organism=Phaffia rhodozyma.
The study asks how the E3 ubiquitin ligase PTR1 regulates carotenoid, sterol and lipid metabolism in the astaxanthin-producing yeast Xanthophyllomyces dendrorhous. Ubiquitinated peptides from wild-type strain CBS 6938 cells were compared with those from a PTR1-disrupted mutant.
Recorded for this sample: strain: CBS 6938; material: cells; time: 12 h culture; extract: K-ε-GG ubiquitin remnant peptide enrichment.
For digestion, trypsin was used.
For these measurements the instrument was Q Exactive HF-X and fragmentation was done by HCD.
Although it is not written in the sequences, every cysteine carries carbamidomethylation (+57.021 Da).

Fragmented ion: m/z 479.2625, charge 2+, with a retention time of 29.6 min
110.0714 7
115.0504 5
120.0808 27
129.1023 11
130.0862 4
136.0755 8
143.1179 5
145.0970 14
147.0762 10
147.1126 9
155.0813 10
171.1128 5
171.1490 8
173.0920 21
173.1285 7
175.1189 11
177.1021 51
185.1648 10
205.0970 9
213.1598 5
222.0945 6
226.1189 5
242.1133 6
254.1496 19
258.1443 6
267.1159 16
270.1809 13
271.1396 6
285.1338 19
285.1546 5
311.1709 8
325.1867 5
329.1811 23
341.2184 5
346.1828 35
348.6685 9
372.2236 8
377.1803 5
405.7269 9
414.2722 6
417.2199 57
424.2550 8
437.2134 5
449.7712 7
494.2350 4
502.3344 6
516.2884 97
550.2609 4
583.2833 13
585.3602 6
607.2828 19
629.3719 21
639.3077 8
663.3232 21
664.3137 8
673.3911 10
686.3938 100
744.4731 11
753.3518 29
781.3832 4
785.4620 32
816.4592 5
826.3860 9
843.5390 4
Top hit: FHLSTPQK [0.90]
Modifications: none
Formula: C44H68N12O12
Calculated monoisotopic mass: 956.5080 Da
Share of listed intensity explained: 12%
Bond coverage: 4 of 7
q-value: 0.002
Protein match: Arp2/3 complex 34 kDa subunit (A0A0F7SPX9)
Taxon: Phaffia rhodozyma
Neutral mass: 956.510 Da
Stretches of unproven order: L3-T5, P6-Q7
Peaks accounted for: 110.0714 = H immonium, 120.0808 = F immonium, 129.1023 = y1-18, 130.0862 = y1-17, 147.1126 = y1, 258.1443 = y2-17, 285.1338 = b2, 372.2236 = y3, 405.7269 = y7^2, 673.3911 = y6
Probably co-isolated: ATVGIVAGGGR, charge 2, m/z 479.28; its peaks: 173.0920 = b2, 175.1189 = y1, 329.1811 = b4, 346.1828 = y4, 417.2199 = y5, 516.2884 = y6, 629.3719 = y7, 686.3938 = y8, 785.4620 = y9